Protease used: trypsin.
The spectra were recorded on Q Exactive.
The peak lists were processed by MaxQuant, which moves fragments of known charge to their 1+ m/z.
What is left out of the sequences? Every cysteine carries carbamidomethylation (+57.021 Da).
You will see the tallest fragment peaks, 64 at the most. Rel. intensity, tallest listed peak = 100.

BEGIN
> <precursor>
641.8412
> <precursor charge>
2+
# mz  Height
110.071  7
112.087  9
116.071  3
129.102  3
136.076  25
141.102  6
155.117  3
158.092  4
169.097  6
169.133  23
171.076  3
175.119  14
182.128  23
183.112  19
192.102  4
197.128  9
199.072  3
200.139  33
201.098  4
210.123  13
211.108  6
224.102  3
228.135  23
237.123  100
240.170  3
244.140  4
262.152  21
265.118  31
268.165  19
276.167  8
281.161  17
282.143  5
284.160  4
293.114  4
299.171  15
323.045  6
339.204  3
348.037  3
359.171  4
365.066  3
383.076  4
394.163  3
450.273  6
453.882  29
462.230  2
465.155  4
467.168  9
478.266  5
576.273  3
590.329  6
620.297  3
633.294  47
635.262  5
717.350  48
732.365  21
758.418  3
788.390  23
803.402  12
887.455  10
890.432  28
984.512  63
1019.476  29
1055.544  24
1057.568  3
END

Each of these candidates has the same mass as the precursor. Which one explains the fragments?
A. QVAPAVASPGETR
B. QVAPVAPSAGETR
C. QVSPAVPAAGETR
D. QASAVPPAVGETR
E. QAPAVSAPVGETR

B = QVAPVAPSAGETR. Compare the matched b and y ions: 9 for A, 11 for B, 5 for C, 3 for D and 3 for E.

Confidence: 99%
Peak identities:
175.119,y1+
276.167,y2+
462.230,y4+
620.297,y6+
717.350,y7+
788.390,y8+
887.455,y9+
984.512,y10+
1055.544,y11+
228.135,b2+
299.171,b3+
158.092,y1-NH3+
210.123,b2-H2O+
211.108,b2-NH3+
281.161,b3-H2O+
282.143,b3-NH3+
478.266,b5-NH3+
200.139,a2+
268.165,int. VAP
339.204,int. APVA
112.087,immonium R-NH3